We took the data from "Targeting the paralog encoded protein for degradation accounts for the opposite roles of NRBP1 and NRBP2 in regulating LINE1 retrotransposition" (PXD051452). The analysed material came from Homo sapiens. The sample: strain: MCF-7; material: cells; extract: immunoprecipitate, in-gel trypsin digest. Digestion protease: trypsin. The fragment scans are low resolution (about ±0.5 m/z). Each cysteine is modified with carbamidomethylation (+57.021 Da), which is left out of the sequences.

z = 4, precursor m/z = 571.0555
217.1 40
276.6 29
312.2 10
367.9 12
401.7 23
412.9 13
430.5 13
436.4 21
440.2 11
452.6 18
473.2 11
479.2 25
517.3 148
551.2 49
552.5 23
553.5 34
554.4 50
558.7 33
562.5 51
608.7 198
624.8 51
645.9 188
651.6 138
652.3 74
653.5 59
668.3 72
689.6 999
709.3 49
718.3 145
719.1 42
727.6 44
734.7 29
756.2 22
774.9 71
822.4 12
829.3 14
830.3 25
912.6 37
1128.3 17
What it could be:
1) TDLEM[Oxidation]QIEGLKE[Methyl]ELAYLKK: low, 40%
2) TDLEM[Oxidation]QIEGLKEE[Methyl]LAYLKK: very low, 35%
3) TDLEM[Oxidation]QIEGLK[Methyl]EELAYLKK: very low, 5%
4) anything else: very low, 20%
The doubt is over which residue is modified.
Neutral mass: 2280.193 Da
Peaks accounted for, assuming the first: [(608.7, "y15^3"), (517.3, "b9^2"), (718.3, "y12^2 or y6-NH3"), (651.6, "y16^3"), (624.8, "y10^2"), (551.2, "y4"), (727.6, "y18^3"), (217.1, "b2"), (479.2, "y12^3")]